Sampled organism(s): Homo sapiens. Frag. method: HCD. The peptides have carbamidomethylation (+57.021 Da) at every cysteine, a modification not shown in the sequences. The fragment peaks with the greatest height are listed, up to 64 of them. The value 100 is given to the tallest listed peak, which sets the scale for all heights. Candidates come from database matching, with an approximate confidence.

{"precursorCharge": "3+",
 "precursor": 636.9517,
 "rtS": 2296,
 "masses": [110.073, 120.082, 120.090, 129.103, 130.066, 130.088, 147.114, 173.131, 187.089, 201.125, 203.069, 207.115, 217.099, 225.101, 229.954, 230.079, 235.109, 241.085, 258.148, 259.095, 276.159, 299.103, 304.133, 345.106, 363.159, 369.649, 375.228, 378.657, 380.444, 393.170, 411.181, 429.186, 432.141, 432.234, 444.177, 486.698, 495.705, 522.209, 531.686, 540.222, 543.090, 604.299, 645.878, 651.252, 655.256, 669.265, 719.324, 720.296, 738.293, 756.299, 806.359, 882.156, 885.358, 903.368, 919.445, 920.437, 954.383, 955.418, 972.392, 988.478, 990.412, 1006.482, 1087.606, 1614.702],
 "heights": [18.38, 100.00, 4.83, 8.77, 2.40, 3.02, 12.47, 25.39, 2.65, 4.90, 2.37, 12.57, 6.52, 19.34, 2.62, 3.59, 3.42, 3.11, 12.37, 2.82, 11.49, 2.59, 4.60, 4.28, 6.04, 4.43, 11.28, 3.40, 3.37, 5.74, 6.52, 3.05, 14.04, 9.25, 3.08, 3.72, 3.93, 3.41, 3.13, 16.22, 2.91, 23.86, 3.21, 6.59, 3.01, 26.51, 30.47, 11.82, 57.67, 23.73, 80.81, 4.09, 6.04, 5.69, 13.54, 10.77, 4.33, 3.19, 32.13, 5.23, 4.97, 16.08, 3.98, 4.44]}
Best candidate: HSWEESFSLSDNDVEK
ID confidence: very high
Competing matches: none close
Chemical formula: C82H117N21O32
Theoretical neutral mass: 1907.8174 Da
Mass error: +8.3 ppm
Explained intensity: 88%
Bond coverage: 13 of 15
Source protein: PPP2R1A-PPP2R2A-interacting phosphatase regulator 1 (PABIR1, Q96E09)
Location: 115-130
Protein's organism: Homo sapiens
Precursor neutral mass: 1907.833 Da
Assignments:
- 120.082: Imm-F
- 806.359: y7
- 738.293: b6-18
- 972.392: b8-18
- 719.324: y6
- 669.265: b5
- 173.131: internal SL-28
- 604.299: y5
- 756.299: b6
- 225.101: b2
- 110.073: Imm-H
- 540.222: b4
- 1006.482: y9
- 432.141: internal SDND
- 919.445: y8
- 207.115: internal SF-28
- 147.114: y1
- 258.148: y2-18
- 276.159: y2
- 375.228: y3
- 129.103: y1-18
- 651.252: b5-18
- 217.099: internal SF-18
- 411.181: b3
- 885.358: b7-18
- 393.170: b3-18
- 903.368: b7
- 988.478: y9-18
- 990.412: b8
- 201.125: internal SL
- 369.649: b6-18(2+)
- 345.106: internal DND
- 495.705: b8(2+)
- 486.698: b8-18(2+)
- 230.079: internal DN
- 235.109: internal SF
- 522.209: b4-18
- 378.657: b6(2+)
- 241.085: internal EE-18
- 444.177: internal DNDV
- 130.088: y1-17
- 259.095: internal EE
- 130.066: y2-17(2+)
- 203.069: internal SD